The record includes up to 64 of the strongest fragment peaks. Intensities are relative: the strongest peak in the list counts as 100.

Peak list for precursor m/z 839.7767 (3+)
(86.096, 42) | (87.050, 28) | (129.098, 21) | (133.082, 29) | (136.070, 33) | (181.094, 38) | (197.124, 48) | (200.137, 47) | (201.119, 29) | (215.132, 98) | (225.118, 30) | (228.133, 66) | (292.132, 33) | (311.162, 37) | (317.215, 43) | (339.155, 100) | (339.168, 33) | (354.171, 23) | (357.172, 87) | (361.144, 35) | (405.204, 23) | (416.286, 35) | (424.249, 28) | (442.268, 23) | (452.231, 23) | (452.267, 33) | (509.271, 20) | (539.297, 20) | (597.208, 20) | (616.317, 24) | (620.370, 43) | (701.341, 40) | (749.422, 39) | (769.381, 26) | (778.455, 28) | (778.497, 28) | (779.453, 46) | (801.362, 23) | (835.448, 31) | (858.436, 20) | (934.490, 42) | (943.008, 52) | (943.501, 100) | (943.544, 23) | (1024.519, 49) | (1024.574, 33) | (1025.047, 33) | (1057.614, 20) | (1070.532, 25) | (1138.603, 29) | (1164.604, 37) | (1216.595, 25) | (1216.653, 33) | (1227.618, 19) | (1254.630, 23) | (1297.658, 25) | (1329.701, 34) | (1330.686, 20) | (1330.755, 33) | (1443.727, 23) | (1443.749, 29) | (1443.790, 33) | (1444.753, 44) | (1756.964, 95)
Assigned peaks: y8+ = 943.501, y15+ = 1756.964, b3+ = 357.172, y16++ = 943.008, y17++ = 1024.519, y4-NH3++ = 200.137, y12+ 13C = 1444.753, y6+ = 620.370, y3+ = 317.215, imm(L/I) = 86.096, y16-NH3++ = 934.490, y7+ = 749.422, y4+ = 416.286, y11+ = 1329.701, b3-H2O+ = 339.168, y14++ = 835.448, y12+ = 1443.749, y10+ = 1216.595, internal QSLL = 442.268, b12-H2O+ = 1443.727
ID: EINLYQSLLNLC[+57.0215]LH[+57.0215]EGFVGIK - likely, 75%; or none of these - unlikely, 25%
Neutral mass: 2516.308 Da

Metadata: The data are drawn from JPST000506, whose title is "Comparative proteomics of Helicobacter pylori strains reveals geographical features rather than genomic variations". Recorded for this sample: organism: Helicobacter pylori. Proteolytic enzyme: trypsin.